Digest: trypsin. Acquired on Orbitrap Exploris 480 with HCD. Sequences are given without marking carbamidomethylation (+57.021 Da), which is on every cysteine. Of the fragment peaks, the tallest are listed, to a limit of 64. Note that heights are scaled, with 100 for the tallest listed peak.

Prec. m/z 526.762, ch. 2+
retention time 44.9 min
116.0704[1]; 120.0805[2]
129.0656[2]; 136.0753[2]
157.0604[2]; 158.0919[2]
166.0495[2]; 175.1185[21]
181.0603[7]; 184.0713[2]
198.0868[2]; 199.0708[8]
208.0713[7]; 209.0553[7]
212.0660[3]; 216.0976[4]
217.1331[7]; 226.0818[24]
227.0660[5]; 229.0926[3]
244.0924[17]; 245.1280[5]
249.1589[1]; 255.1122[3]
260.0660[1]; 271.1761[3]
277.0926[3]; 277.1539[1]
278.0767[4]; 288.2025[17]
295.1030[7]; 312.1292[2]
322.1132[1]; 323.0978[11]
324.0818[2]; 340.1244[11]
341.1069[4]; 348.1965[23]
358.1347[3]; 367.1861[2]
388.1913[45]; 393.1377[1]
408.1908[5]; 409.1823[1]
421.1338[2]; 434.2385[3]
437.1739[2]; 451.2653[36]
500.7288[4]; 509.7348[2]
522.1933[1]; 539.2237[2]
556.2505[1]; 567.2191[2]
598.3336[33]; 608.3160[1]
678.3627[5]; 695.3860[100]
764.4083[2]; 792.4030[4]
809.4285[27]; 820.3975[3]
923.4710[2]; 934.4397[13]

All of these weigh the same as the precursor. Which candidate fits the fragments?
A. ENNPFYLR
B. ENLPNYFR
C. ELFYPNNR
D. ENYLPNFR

A, ENNPFYLR. b and y ions that find a matching peak: 10 for A, 4 for B, 2 for C and 4 for D.

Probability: 0.99
Interpreted peaks: {"120.0805": "Imm-F", "136.0753": "Imm-Y", "158.0919": "y1-17", "175.1185": "y1", "216.0976": "a2", "217.1331": "int. PF-28", "226.0818": "b2-18", "227.0660": "b2-17", "229.0926": "int. NN", "244.0924": "b2", "245.1280": "int. PF", "249.1589": "int. YL-28", "271.1761": "y2-17", "277.1539": "int. YL", "288.2025": "y2", "340.1244": "b3-18", "341.1069": "b3-17", "348.1965": "y5^2", "358.1347": "b3", "408.1908": "int. PFY", "434.2385": "y3-17", "437.1739": "b4-18", "451.2653": "y3", "598.3336": "y4", "678.3627": "y5-17", "695.3860": "y5", "792.4030": "y6-17", "809.4285": "y6", "923.4710": "y7"}